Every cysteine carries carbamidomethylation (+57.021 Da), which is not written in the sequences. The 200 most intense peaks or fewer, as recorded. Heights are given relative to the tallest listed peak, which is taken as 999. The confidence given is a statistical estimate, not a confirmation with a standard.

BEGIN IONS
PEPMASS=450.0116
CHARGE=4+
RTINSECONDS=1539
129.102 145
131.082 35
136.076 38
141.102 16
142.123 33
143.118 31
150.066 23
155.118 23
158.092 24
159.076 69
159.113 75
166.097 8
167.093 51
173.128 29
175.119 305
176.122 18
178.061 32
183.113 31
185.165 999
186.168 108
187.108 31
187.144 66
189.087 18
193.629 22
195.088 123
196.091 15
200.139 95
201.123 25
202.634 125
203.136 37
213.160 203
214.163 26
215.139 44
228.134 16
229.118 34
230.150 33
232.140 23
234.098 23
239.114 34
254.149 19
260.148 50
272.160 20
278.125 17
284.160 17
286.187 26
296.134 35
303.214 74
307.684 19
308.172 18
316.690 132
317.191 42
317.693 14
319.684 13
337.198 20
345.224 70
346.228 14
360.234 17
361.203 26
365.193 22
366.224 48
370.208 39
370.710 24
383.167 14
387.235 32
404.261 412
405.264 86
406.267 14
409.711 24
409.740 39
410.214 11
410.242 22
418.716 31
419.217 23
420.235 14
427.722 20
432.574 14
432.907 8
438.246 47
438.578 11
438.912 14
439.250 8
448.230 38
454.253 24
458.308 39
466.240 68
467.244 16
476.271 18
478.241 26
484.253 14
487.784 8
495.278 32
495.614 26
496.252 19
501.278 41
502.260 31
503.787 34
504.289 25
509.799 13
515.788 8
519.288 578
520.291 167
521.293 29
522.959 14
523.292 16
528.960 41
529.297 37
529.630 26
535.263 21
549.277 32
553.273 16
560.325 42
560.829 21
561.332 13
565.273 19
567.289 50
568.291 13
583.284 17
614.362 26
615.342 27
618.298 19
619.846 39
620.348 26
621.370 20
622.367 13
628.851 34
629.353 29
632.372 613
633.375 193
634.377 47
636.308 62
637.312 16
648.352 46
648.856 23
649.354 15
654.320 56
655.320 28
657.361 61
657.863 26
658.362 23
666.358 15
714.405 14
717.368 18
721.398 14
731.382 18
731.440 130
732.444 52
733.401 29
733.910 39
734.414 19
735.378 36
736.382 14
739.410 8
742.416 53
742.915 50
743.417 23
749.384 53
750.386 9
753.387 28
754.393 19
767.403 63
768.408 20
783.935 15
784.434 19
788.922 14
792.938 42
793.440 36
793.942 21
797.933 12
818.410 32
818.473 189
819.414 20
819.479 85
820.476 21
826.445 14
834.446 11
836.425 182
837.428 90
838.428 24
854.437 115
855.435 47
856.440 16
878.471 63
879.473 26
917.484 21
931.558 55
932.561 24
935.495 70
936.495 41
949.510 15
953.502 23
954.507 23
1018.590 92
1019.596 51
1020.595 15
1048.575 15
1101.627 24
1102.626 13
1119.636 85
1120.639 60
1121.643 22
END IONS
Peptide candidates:
1) VITGLGHTSLSVLDTKR - confident, 99%
Calculated monoisotopic mass: 1796.0156 Da
Bond coverage: 15 of 16
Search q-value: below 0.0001
Protein: Outer membrane protein TolC (tolC, B6ELZ6)
Position in protein: 204-220
Species: Aliivibrio salmonicida
Measured neutral mass: 1796.017 Da
Order not shown by the fragments: V1-I2
Assignments: y1 (175.119) | y2 (303.214) | y3 (404.261) | y3(2+) (202.634) | y4 (519.288) | y4(2+) (260.148) | y5 (632.372) | y5(2+) (316.690) | y6 (731.440) | y6(2+) (366.224) | y7 (818.473) | y7(2+) (409.740) | y8 (931.558) | y9 (1018.590) | y9(2+) (509.799) | y10 (1119.636) | y10(2+) (560.325) | y11(2+) (628.851) | y12(2+) (657.361) | y13(3+) (476.271) | y14(2+) (742.416) | y14(3+) (495.278) | y15(2+) (792.938) | y15(3+) (528.960) | b2 (213.160) | y1-NH3 (158.092) | y2-NH3 (286.187) | y3-NH3 (387.235) | y3-H2O(2+) (193.629) | y4-H2O (501.278) | y4-NH3 (502.260) | y5-H2O (614.362) | y5-NH3 (615.342) | y5-H2O(2+) (307.684) | y10-H2O (1101.627) | y11-H2O(2+) (619.846) | y12-H2O(2+) (648.352) | y15-H2O(2+) (783.935) | b11-H2O (1048.575) | a2 (185.165) | internal-TG-CO (131.082) | internal-TG (159.076) | internal-SV-CO (159.113) | internal-GH-CO (167.093) | internal-SL-CO (173.128) | internal-SL-H2O (183.113) | internal-SV (187.108) | internal-IT-CO (187.144) | internal-TS (189.087) | internal-GH (195.088) | internal-SL (201.123) | internal-IT (215.139) | internal-LD (229.118) | internal-TK (230.150) | internal-HT (239.114) | internal-ITG-H2O (254.149) | internal-ITG (272.160) | internal-GHT-H2O (278.125) | internal-GHT (296.134) | internal-LGH (308.172) | internal-GLGH (365.193) | internal-GHTS (383.167) | y1 13C (176.122) | a2 13C (186.168) | internal-GH 13C (196.091) | y3(2+) 13C (203.136) | b2 13C (214.163) | y5(2+) 13C (317.191) | y5(2+) 13C2 (317.693) | y3 13C (405.264) | y3 13C2 (406.267) | y7(2+) 13C (410.242) | y14(3+) 13C (495.614) | y4 13C (520.291) | y4 13C2 (521.293) | y15(3+) 13C (529.297) | y15(3+) 13C2 (529.630) | y10(2+) 13C (560.829) | y10(2+) 13C2 (561.332) | y11-H2O(2+) 13C (620.348) | y11(2+) 13C (629.353) | y5 13C (633.375) | y5 13C2 (634.377) | y12-H2O(2+) 13C (648.856) | y12-H2O(2+) 13C2 (649.354) | y12(2+) 13C (657.863) | y12(2+) 13C2 (658.362) | y6 13C (732.444) | y14(2+) 13C (742.915) | y14(2+) 13C2 (743.417) | y15-H2O(2+) 13C (784.434) | y15(2+) 13C (793.440) | y15(2+) 13C2 (793.942) | y7 13C (819.479) | y7 13C2 (820.476) | y8 13C (932.561) | y9 13C (1019.596) | y9 13C2 (1020.595) | y10-H2O 13C (1102.626) | y10 13C (1120.639) | y10 13C2 (1121.643)
Probably co-isolated: NIIKEQYLLGR [z=3] - b2 (228.134) | y2 (232.140) | y3 (345.224) | y4 (458.308) | y5 (621.370) | y7 (878.471)

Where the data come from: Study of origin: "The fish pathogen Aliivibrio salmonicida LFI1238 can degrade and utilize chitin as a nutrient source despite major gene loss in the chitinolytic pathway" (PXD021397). Sample: Aliivibrio salmonicida LFI1238. The sample: strain: LFI1238; medium: minimal medium with 1% beta-chitin as sole carbon source; time: mid-exponential phase. The proteins had been digested by trypsin. Spectra were acquired by HCD fragmentation; the instrument was Q Exactive.